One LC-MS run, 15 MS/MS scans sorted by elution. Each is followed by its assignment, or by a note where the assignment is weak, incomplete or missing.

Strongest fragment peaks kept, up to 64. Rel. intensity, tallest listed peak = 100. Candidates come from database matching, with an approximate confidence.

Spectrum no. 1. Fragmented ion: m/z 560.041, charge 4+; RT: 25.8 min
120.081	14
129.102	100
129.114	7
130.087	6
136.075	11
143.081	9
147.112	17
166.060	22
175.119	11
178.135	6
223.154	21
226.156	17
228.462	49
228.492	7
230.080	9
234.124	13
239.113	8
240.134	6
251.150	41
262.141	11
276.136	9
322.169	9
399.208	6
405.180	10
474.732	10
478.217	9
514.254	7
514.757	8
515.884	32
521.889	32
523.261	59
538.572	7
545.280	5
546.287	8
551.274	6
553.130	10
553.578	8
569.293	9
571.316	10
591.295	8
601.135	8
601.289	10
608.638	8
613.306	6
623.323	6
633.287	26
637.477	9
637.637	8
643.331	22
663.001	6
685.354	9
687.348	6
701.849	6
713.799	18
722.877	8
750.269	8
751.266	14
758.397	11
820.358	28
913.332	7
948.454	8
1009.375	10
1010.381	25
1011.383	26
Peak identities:
y1	175.12
y3	399.21
y5	643.33
y5^2+	322.17
y20^3+	663.00
b2	251.15
b12^2+	571.32
y13-H2O^2+	722.88
a2	223.15
immonium F	120.08
immonium R	129.11
Call: HLGGAGQGPRPLHSGTAPFHSR
Match confidence: 90%
Other contenders: -
Protein: Alpha-(1,3)-fucosyltransferase 4 (FUT4, P22083)
Organism: Homo sapiens
Measured neutral mass: 2236.135 Da
Probable co-eluting peptide: M(+15.99)KELDPKNDISEDK (3+, m/z 559.94): y1 147.11, y2 262.14, b2 276.14, b3 405.18, y4 478.22, y5 591.30, b5 633.29

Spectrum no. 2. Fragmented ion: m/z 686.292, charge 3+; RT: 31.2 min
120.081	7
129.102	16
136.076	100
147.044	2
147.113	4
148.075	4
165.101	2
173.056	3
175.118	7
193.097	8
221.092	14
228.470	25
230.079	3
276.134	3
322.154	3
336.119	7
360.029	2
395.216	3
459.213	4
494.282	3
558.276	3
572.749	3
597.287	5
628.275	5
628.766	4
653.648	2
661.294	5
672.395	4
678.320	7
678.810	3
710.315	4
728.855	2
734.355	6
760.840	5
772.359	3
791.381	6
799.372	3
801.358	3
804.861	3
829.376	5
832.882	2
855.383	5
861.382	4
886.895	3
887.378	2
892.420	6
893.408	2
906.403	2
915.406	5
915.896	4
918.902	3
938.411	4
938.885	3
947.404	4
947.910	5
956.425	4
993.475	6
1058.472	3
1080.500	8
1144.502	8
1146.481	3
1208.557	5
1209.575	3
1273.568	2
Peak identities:
y1	175.12
y2	322.15
y3	459.21
y4	558.28
y5	661.29
y7	855.38
y8	956.43
y10	1144.50
y10^2+	572.75
y12^2+	710.32
y13^2+	760.84
y15^2+	832.88
y16^2+	861.38
y17^2+	918.90
y18^2+	947.40
b2	221.09
b3	336.12
y3-CH4SO	395.22
y4-CH4SO	494.28
y6-CH4SO	734.36
y8-CH4SO	892.42
y8-H2O	938.41
y9-CH4SO	993.48
y10-CH4SO	1080.50
y11-CH4SO	1208.56
y11-NH3^2+	628.28
y12-CH4SO^2+	678.32
y16-CH4SO^2+	829.38
y17-CH4SO^2+	886.90
y18-CH4SO^2+	915.41
y18-NH3^2+	938.89
a2	193.10
int(GD)	173.06
int(GDG)	230.08
int(FQ)	276.13
immonium F	120.08
immonium Y	136.08
y18^2+ iso1	947.91
Call: YGDGGSTFQSTTGHCVHM(+15.99)R
Match confidence: 99%
Other contenders: -
Protein: Heterogeneous nuclear ribonucleoprotein H (HNRNPH1, P31943)
Organism: Homo sapiens
Measured neutral mass: 2055.854 Da

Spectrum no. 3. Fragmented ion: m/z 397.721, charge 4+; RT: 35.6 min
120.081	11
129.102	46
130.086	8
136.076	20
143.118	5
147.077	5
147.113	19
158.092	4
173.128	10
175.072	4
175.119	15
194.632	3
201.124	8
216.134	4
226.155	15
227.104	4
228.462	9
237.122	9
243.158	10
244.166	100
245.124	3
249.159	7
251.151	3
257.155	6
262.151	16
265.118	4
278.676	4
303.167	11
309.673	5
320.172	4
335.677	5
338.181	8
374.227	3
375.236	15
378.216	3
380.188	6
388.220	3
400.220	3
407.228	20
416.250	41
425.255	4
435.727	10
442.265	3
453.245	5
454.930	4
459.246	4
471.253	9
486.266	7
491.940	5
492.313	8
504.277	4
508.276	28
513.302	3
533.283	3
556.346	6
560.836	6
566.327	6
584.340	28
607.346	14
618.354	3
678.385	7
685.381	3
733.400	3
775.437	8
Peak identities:
y1	175.12
y2	262.15
y3	375.24
y4	504.28
y5^2+	303.17
y7	775.44
y7^2+	388.22
b2	201.12
b3	338.18
b6	685.38
b7^2+	407.23
b8^2+	435.73
y1-NH3	158.09
y2-NH3	245.12
y4-H2O	486.27
b3-H2O	320.17
a2	173.13
int(QGIT)	400.22
int(PIHQG)	533.28
Call: SLHPIHQGITELSR
Match confidence: 99%
Other contenders: -
Protein: Kinetochore-associated protein DSN1 homolog (DSN1, Q9H410)
Organism: Homo sapiens
Measured neutral mass: 1586.855 Da

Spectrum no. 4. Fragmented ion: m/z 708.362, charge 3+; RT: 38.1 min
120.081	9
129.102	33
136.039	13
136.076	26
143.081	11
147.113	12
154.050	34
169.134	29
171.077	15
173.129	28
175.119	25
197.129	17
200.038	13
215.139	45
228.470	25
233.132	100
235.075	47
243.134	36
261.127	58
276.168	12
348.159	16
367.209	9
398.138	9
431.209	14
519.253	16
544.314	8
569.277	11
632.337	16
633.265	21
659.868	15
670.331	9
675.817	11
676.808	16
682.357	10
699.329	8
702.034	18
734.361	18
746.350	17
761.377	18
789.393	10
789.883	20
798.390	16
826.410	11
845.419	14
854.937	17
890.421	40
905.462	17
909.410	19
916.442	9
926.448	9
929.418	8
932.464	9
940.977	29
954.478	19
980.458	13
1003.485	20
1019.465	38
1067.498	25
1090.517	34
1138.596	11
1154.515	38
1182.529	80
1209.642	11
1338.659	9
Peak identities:
y1	147.11
y6	826.41
y7	954.48
y9	1138.60
y10	1209.64
y11	1338.66
y12^2+	734.36
y13^2+	798.39
y14^2+	854.94
y15^2+	905.46
y16^2+	940.98
b2	243.13
y1-H2O	129.10
y13-H2O^2+	789.39
y13-NH3^2+	789.88
y16-NH3^2+	932.46
b17-NH3^2+	980.46
a2	215.14
Call: LEATLQEEAAIQQEHREK
Match confidence: 99%
Other contenders: -
Protein: Mitochondrial proton/calcium exchanger protein (LETM1, O95202)
Organism: Homo sapiens
Measured neutral mass: 2122.064 Da
Probable co-eluting peptide: SM(+15.99)YEEEINETR (2+, m/z 708.80): y1 175.12, b2 235.08, y2 276.17, b3 398.14, y4 519.25, y5 632.34, y6 761.38, y7 890.42, y8 1019.47, y9 1182.53

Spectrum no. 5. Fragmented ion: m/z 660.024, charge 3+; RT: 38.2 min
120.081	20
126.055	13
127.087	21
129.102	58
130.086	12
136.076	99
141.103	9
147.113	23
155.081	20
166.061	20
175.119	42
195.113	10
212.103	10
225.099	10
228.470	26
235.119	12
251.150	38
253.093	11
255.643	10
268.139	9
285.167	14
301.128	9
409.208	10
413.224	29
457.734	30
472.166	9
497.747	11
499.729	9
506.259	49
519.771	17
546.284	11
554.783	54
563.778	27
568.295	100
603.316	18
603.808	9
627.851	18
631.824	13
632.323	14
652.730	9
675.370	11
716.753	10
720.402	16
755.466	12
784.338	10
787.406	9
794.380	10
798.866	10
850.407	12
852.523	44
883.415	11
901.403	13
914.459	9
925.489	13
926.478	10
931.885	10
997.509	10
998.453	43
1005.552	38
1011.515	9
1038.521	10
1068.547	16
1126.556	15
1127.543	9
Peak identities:
y1	147.11
y7	755.47
y8	852.52
y17^2+	925.49
b9	1011.52
b9^2+	506.26
b10	1126.56
b10^2+	563.78
y1-H2O	129.10
y1-NH3	130.09
b9-NH3^2+	497.75
b10-H2O^2+	554.78
b15-H2O^2+	794.38
Call: KPAQSRLDDDPPPSTLLK
Match confidence: 90%
Other contenders: -
Protein: Small ribosomal subunit protein uS15m (MRPS15, P82914)
Organism: Homo sapiens
Measured neutral mass: 1977.050 Da

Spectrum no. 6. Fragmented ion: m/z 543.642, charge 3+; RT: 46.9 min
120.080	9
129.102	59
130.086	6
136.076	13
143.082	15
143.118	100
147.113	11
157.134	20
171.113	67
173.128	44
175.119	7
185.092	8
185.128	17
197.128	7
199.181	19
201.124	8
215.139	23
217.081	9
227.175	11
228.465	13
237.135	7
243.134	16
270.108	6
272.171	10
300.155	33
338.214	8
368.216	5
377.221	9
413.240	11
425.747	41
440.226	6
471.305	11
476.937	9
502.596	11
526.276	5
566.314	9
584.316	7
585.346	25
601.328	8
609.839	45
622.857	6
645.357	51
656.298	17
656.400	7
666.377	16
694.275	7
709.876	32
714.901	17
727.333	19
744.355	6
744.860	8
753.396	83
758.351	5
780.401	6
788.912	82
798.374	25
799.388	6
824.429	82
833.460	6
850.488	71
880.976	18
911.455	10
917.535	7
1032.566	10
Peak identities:
y1	147.11
y5	585.35
y8	917.54
y9	1032.57
y10^2+	566.31
y11^2+	622.86
y12^2+	666.38
y13^2+	714.90
y13^3+	476.94
b2	201.12
y1-H2O	129.10
y1-NH3	130.09
a2	173.13
immonium F	120.08
Call: SIPSLVDGFKPGQRK
Match confidence: 90%
Other contenders: -
Protein: DNA topoisomerase 2-beta (TOP2B, Q02880)
Organism: Homo sapiens
Measured neutral mass: 1627.904 Da
Probable co-eluting peptide: GLELLAASEAPRDPPGQAKPR (4+, m/z 544.05): b2 171.11, y1 175.12, y2 272.17, b3 300.16, b4 413.24, y4 471.31, y8 850.49

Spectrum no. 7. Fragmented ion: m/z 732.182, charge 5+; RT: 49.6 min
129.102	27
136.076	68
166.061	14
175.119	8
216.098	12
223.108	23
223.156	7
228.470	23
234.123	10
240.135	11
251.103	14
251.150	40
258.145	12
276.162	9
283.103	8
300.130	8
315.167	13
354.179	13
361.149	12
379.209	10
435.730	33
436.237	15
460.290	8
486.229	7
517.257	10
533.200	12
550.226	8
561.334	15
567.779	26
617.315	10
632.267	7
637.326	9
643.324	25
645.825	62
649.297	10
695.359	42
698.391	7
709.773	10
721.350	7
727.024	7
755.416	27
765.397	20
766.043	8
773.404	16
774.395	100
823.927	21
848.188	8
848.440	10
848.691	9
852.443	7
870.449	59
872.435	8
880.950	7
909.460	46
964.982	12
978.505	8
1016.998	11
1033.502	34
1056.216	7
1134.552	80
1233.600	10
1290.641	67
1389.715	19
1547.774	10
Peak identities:
y7	773.40
y8	870.45
y8^2+	435.73
y20^3+	765.40
b2	251.15
b3	379.21
y1-H2O	129.10
y2-H2O	258.15
y8-H2O	852.44
a2	223.16
Call: LHQITSQLSHAFPELHPRPNPEEKPPASLEEK
Match confidence: 60%
Other contenders: -
Measured neutral mass: 3655.874 Da

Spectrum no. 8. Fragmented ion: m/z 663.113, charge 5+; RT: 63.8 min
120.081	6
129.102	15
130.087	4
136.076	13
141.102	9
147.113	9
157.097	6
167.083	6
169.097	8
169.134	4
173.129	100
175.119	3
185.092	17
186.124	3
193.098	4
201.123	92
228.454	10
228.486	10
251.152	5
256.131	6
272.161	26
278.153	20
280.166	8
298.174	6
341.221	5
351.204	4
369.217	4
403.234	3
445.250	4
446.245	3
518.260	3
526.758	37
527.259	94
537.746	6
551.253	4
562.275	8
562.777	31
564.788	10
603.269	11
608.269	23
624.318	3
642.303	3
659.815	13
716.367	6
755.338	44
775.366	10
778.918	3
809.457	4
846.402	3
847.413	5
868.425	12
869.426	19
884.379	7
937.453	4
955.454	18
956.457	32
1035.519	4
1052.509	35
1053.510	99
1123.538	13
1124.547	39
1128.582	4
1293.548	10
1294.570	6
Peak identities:
y1	147.11
y2	278.15
y5	642.30
y10	1293.55
y15^2+	884.38
b2	251.15
b9	937.45
b10^2+	537.75
b11^2+	603.27
b12^2+	659.82
b13^2+	716.37
y1-H2O	129.10
y1-NH3	130.09
b21-NH3^2+	1123.54
immonium F	120.08
immonium Y	136.08
Call: IHSVDQGAEHMLILSSDGKPFEYDNYSMK
Match confidence: 90%
Other contenders: -
Protein: E3 ISG15--protein ligase HERC5 (HERC5, Q9UII4)
Organism: Homo sapiens
Measured neutral mass: 3310.529 Da

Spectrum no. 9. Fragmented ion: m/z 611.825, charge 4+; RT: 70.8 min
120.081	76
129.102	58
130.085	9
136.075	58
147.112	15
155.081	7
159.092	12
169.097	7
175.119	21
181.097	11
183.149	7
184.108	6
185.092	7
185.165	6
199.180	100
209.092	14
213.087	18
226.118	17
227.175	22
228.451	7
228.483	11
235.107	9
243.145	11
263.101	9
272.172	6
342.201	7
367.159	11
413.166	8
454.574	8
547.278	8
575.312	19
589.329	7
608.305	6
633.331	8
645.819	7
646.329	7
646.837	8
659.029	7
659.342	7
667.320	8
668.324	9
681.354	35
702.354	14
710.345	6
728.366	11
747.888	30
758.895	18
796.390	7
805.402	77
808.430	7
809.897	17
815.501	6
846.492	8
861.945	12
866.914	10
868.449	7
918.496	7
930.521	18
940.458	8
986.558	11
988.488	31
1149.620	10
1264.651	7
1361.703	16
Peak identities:
y1	147.11
y7^3+	272.17
y9	986.56
y10	1149.62
y10^2+	575.31
y11	1264.65
y12	1361.70
y12^2+	681.35
y12^3+	454.57
y14^2+	805.40
y18^2+	988.49
b2	227.18
y1-H2O	129.10
y1-NH3	130.09
b9-H2O	918.50
a2	199.18
int(PG)	155.08
int(PD-CO)	185.09
int(PD)	213.09
int(NK)	243.15
int(PGPD)	367.16
immonium F	120.08
immonium Y	136.08
Call: LINKPGPDTFPDYGDVLRAVEK
Match confidence: 90%
Other contenders: -
Protein: Death domain-associated protein 6 (DAXX, Q9UER7)
Organism: Homo sapiens
Measured neutral mass: 2443.271 Da

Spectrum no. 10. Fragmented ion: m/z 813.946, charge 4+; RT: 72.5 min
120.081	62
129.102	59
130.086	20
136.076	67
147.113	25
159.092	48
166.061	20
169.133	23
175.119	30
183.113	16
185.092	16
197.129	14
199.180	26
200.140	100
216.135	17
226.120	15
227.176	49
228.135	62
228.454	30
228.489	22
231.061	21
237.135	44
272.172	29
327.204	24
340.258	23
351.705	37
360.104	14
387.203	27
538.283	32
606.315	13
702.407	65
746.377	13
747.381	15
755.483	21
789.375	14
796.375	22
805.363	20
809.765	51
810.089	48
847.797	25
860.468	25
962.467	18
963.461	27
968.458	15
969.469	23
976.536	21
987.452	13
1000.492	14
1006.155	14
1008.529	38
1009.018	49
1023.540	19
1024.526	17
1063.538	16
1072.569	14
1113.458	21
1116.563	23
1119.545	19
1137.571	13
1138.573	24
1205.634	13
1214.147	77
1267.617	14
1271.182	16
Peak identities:
y1	175.12
y6	755.48
y17^2+	1008.53
y18^2+	1072.57
y21^2+	1214.15
y21^3+	809.77
b2	228.14
b3	327.20
y21-NH3^2+	1205.63
a2	200.14
int(SLW)	387.20
immonium Y	136.08
immonium W	159.09
Call: NLVSLWLPVSKPESYNLENGKEPLKLER
Match confidence: 90%
Other contenders: -
Protein: Zinc finger protein 286A (ZNF286A, Q9HBT8)
Organism: Homo sapiens
Measured neutral mass: 3251.755 Da

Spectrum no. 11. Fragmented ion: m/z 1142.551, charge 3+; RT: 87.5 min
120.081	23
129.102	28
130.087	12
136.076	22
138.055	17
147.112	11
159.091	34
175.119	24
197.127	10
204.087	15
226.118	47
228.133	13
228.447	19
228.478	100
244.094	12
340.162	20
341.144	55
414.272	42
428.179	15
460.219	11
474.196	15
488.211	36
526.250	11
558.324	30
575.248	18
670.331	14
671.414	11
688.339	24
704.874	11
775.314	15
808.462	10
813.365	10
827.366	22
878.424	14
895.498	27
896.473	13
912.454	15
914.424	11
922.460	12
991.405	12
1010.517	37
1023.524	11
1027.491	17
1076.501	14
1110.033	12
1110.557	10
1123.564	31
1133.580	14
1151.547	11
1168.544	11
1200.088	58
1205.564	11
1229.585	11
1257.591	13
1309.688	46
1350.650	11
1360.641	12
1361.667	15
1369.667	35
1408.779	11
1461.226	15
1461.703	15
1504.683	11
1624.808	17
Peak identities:
y1	147.11
y4	414.27
y6	558.32
y7	671.41
y8	808.46
y9	895.50
y10	1010.52
y12	1309.69
y13	1408.78
y13^2+	704.87
y15	1624.81
y22^2+	1151.55
y23^2+	1200.09
y26^2+	1369.67
b6	688.34
b9	1027.49
y1-H2O	129.10
y1-NH3	130.09
y26-H2O^2+	1360.64
b6-H2O	670.33
int(PQN)	340.16
int(PQD)	341.14
int(SPQD)	428.18
int(PGFGD)	474.20
int(PQDF)	488.21
immonium F	120.08
immonium W	159.09
Call: ISPQDFPQNPGFGDVSDSEVWLDSHLGSPGLK
Match confidence: 90%
Other contenders: -
Protein: Zinc finger protein 7 (ZNF7, P17097)
Organism: Homo sapiens
Measured neutral mass: 3424.631 Da

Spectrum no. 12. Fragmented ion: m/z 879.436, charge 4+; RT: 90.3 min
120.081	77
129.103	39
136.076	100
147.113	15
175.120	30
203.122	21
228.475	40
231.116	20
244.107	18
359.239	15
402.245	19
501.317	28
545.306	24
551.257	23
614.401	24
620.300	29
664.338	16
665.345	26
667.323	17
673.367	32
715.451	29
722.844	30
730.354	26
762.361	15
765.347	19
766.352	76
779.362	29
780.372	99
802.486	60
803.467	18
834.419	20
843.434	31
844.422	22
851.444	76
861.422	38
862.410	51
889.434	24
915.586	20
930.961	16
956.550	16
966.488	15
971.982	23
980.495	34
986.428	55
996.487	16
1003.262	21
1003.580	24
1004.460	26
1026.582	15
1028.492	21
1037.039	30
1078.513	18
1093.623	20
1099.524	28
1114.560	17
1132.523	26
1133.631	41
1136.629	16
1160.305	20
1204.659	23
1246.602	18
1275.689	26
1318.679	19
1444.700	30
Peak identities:
y1	175.12
y3	359.24
y5	545.31
y6	673.37
y8	889.43
y9	1004.46
y11	1132.52
b16^2+	930.96
b17^2+	980.50
b18^2+	1037.04
b6-H2O	766.35
b17-NH3^2+	971.98
immonium F	120.08
immonium Y	136.08
Call: SYEEFKADAQLLLHNTVIFYGADSEQADIAR
Match confidence: 90%
Other contenders: -
Protein: Zinc finger MYND domain-containing protein 11 (ZMYND11, Q15326)
Organism: Homo sapiens
Measured neutral mass: 3513.715 Da

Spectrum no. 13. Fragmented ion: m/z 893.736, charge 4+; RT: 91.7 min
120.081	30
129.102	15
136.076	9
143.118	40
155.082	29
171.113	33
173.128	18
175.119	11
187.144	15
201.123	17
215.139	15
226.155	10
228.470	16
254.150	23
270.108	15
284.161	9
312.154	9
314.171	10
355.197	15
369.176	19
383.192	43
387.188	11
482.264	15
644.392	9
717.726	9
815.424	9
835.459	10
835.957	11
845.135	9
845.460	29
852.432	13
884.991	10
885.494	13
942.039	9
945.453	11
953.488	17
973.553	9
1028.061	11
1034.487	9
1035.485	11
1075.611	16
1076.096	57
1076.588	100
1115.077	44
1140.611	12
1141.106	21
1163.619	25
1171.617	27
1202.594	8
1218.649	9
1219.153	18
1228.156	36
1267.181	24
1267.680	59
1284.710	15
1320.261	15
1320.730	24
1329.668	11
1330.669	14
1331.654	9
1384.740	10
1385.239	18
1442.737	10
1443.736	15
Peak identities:
y1	175.12
y16^2+	835.46
immonium Y	136.08
y16^2+ iso1	835.96
Call: (-17.03)-QHAGLLPESLIWAYIVQLSSALRTIHTAGLACR
Match confidence: 45%
Other contenders: -
Measured neutral mass: 3570.915 Da

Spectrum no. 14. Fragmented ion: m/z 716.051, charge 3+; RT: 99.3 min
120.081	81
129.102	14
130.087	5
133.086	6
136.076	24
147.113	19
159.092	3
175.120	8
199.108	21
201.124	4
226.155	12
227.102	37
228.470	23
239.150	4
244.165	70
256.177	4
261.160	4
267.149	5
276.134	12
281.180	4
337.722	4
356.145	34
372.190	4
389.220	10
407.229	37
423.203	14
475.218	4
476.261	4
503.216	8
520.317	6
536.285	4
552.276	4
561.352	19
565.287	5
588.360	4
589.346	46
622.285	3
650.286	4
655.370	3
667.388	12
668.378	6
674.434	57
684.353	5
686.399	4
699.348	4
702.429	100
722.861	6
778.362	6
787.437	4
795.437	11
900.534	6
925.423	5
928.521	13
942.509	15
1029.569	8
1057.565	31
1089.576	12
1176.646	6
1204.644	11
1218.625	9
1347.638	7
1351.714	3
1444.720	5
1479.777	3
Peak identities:
y1	147.11
y2	244.17
y3	407.23
y4	520.32
y5	667.39
y6	795.44
y7	942.51
y8	1089.58
y9	1218.63
y10	1347.64
y11	1444.72
y11^2+	722.86
b2	256.18
b4	476.26
b5	589.35
b6	702.43
b8	928.52
b9	1057.57
b10	1204.64
b11	1351.71
b12	1479.78
y1-H2O	129.10
y1-NH3	130.09
y2-H2O	226.16
y3-H2O	389.22
b2-NH3	239.15
b2-NH3^2+	120.08
a5	561.35
a6	674.43
a8	900.53
a9	1029.57
a10	1176.65
int(PE-CO)	199.11
int(PE)	227.10
int(FL)	261.16
int(FQ)	276.13
int(PEE)	356.15
int(FFQ)	423.20
int(PEEF)	503.22
int(FQFL)	536.29
int(PEEFF)	650.29
immonium Y	136.08
Call: VRYGLIPEEFFQFLYPK
Match confidence: 99%
Other contenders: -
Protein: ATP synthase peripheral stalk subunit b, mitochondrial (ATP5PB, P24539)
Organism: Homo sapiens
Measured neutral mass: 2145.131 Da

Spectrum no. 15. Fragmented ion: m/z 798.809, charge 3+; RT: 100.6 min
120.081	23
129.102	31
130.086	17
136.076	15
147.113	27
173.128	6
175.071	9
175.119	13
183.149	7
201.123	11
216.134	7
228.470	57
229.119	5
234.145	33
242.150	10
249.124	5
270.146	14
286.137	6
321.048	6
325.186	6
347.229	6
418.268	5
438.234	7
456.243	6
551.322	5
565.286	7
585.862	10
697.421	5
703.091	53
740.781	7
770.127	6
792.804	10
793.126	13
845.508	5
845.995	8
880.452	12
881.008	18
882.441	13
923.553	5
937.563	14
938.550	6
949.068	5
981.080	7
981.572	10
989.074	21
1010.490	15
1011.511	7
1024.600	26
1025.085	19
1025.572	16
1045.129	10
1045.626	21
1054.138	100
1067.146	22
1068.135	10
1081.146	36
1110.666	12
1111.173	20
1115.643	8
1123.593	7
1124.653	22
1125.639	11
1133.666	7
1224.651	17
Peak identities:
y1	147.11
y2	234.15
y3	347.23
y4	418.27
y11^2+	585.86
y17^2+	949.07
y19^2+	1054.14
y19^3+	703.09
y20^2+	1110.67
y20^3+	740.78
b2	175.07
b18^2+	989.07
b19^2+	1024.60
b20^2+	1081.15
b21^2+	1124.65
y1-H2O	129.10
y1-NH3	130.09
y2-H2O	216.13
y4-NH3^2+	201.12
y19-H2O^2+	1045.13
y19-NH3^2+	1045.63
b3-H2O	270.15
b21-H2O^2+	1115.64
parent-H2O^3+	792.80
parent-NH3^3+	793.13
int(QL)	242.15
y20^2+ iso1	1111.17
Call: SSIPITVRQLEAIVRIAEALSK
Match confidence: 90%
Other contenders: -
Protein: DNA replication licensing factor MCM5 (MCM5, P33992)
Organism: Homo sapiens
Measured neutral mass: 2393.405 Da

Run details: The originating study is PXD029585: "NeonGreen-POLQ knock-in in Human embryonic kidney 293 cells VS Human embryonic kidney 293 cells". Sample organism: Homo sapiens. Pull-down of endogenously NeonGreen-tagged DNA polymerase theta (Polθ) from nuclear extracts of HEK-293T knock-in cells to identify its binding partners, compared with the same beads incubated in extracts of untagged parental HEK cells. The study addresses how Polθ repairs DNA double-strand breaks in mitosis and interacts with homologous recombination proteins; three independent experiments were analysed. Sample details: strain: HEK-293T; material: nuclear extract; extract: mNeonGreen-Trap immunoprecipitation. Protease for the digest: trypsin. Instrument used: Orbitrap Exploris 480. Fragmentation used: HCD.